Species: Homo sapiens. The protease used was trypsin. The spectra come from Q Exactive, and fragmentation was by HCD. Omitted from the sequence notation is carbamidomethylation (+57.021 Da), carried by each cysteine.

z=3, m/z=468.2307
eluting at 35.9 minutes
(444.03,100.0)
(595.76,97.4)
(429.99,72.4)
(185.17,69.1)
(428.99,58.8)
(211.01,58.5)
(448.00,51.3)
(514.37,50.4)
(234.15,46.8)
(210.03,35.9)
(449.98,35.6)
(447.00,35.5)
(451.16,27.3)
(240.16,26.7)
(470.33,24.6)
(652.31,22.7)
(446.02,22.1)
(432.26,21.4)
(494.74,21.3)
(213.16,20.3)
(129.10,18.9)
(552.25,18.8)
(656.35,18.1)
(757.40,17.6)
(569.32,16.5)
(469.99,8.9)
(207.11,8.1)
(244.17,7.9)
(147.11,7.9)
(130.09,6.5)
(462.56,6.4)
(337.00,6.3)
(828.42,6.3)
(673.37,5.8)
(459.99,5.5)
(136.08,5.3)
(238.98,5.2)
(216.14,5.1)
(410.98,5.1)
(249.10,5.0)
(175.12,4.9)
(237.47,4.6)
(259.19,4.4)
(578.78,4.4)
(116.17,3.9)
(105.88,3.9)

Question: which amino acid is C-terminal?
Arginine, R.

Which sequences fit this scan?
{"VLSDCATSHGSLR": "very high, 99%"}

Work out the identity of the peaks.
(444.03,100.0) [n/a]
(595.76,97.4) [y11 2+]
(429.99,72.4) [n/a]
(185.17,69.1) [a2]
(428.99,58.8) [n/a]
(211.01,58.5) [n/a]
(448.00,51.3) [n/a]
(514.37,50.4) [n/a]
(234.15,46.8) [n/a]
(210.03,35.9) [n/a]
(449.98,35.6) [n/a]
(447.00,35.5) [n/a]
(451.16,27.3) [n/a]
(240.16,26.7) [n/a]
(470.33,24.6) [n/a]
(652.31,22.7) [y12 2+]
(446.02,22.1) [n/a]
(432.26,21.4) [y4]
(494.74,21.3) [y9 2+]
(213.16,20.3) [b2]
(129.10,18.9) [n/a]
(552.25,18.8) [y10 2+]
(656.35,18.1) [y6]
(757.40,17.6) [y7]
(569.32,16.5) [y5]
(469.99,8.9) [n/a]
(207.11,8.1) [n/a]
(244.17,7.9) [n/a]
(147.11,7.9) [n/a]
(130.09,6.5) [n/a]
(462.56,6.4) [precursor-NH3 3+]
(337.00,6.3) [n/a]
(828.42,6.3) [y8]
(673.37,5.8) [n/a]
(459.99,5.5) [n/a]
(136.08,5.3) [n/a]
(238.98,5.2) [n/a]
(216.14,5.1) [n/a]
(410.98,5.1) [n/a]
(249.10,5.0) [n/a]
(175.12,4.9) [y1]
(237.47,4.6) [n/a]
(259.19,4.4) [n/a]
(578.78,4.4) [n/a]
(116.17,3.9) [n/a]
(105.88,3.9) [n/a]

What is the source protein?
BPI fold-containing family B member 1 (BPIFB1, Q8TDL5), residues 154 to 166.

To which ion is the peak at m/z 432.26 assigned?
m/z 432.26: y4, the last 4 residues (GSLR), charge 1+.

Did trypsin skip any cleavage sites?
None present.